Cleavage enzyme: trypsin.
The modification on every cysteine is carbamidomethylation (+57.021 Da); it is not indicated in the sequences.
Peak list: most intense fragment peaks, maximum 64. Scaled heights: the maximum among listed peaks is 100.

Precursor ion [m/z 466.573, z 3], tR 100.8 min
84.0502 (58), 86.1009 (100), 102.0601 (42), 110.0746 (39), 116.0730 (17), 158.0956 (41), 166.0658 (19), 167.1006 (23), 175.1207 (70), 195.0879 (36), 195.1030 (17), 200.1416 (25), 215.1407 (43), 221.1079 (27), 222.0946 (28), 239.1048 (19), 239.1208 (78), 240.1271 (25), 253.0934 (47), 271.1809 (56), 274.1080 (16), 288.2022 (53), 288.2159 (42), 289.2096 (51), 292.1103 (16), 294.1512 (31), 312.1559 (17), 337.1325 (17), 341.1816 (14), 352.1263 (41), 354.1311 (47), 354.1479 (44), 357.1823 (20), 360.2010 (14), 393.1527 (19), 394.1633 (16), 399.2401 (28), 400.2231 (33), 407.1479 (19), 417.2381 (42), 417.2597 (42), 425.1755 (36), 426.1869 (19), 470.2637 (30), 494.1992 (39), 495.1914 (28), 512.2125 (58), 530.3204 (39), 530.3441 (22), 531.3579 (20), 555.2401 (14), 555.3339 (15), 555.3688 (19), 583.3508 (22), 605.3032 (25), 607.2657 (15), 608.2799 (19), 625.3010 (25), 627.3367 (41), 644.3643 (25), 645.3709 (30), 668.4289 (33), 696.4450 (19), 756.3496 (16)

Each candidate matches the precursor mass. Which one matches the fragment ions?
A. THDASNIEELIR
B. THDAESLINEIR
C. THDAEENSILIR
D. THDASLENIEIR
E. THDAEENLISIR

Option D, THDASLENIEIR.

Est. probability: 0.99
Assigned peaks: 175.12: y1, 288.20: y2, 417.24: y3, 530.32: y4, 644.36: y5, 239.12: b2, 354.15: b3, 425.18: b4, 512.21: b5, 625.30: b6, 158.10: y1-NH3, 271.18: y2-NH3, 399.24: y3-H2O, 400.22: y3-NH3, 627.34: y5-NH3, 221.11: b2-H2O, 494.20: b5-H2O, 607.27: b6-H2O, 426.19: b8-NH3++, 274.11: DAS internal, 357.18: LEN internal, 470.26: LENI internal, 240.13: b2 isotope